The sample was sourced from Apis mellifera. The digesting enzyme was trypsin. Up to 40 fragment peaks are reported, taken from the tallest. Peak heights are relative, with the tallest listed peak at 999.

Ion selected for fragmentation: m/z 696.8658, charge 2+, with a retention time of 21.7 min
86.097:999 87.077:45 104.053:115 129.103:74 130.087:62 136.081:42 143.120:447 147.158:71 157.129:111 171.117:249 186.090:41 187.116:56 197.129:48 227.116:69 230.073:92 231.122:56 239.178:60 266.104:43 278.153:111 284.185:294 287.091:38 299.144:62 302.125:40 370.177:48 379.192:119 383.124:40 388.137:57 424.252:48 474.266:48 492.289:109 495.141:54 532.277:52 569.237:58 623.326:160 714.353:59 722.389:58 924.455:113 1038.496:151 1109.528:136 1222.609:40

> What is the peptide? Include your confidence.
GILANDSVMLTMK, probability 0.99

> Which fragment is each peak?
{"86.10": "immonium L/I", "104.05": "immonium M", "129.10": "y1-H2O", "130.09": "y1-NH3", "143.12": "a2", "171.12": "b2", "186.09": "int(AN)", "230.07": "int(ND)", "278.15": "y2", "379.19": "y3", "474.27": "y4-H2O", "492.29": "y4", "623.33": "y5", "722.39": "y6", "924.46": "y8", "1038.50": "y9", "1109.53": "y10", "1222.61": "y11"}

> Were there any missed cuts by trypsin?
Missed cleavages: none.

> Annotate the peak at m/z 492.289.
m/z 492.289, ion y4, the last 4 residues (LTMK), charge 1+.

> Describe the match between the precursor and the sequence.
Calculation gives m/z 696.8649, hence an error of +1.3 ppm.

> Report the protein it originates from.
Ornithine aminotransferase, mitochondrial (410582, A0A7M7IW91), residues 353 to 365.